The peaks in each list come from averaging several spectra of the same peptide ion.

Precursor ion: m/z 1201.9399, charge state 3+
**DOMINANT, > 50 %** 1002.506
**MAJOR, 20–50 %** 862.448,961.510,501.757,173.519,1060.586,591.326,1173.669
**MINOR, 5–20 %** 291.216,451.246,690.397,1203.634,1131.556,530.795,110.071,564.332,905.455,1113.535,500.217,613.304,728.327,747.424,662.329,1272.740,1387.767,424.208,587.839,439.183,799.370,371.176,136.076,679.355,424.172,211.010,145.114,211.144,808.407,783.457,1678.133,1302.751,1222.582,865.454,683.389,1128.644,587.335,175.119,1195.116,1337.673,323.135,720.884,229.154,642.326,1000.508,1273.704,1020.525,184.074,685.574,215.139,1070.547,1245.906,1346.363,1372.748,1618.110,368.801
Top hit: (itraq4)-IFADVGDVVLVDAPLC(cam)EIDTSVEPPEDIC(cam)K(itraq4)
Chance of being right: 0.99
Chemical formula: C153[13C]6H255N35[15N]2O53S2
Monoisotopic mass: 3602.7979 Da
Bonds covered: 17 of 29
Assigned peaks: {"291.216": "y1", "451.246": "y2", "564.332": "y3", "679.355": "y4", "808.407": "y5", "905.455": "y6", "1002.506": "y7", "501.757": "y7²⁺", "1131.556": "y8", "591.326": "b4", "690.397": "b5", "747.424": "b6", "862.448": "b7", "961.510": "b8", "1060.586": "b9", "1173.669": "b10", "1272.740": "b11", "1387.767": "b12", "662.329": "y4-NH3", "1113.535": "y8-H2O", "211.144": "internal-PL", "371.176": "internal-PLC(cam)", "439.183": "internal-PPED", "500.217": "internal-PLC(cam)E", "613.304": "internal-PLC(cam)EI", "728.327": "internal-PLC(cam)EID", "145.114": "whole tag"}

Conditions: The sample under study is from Plasmodium falciparum. Fragmentation used: HCD.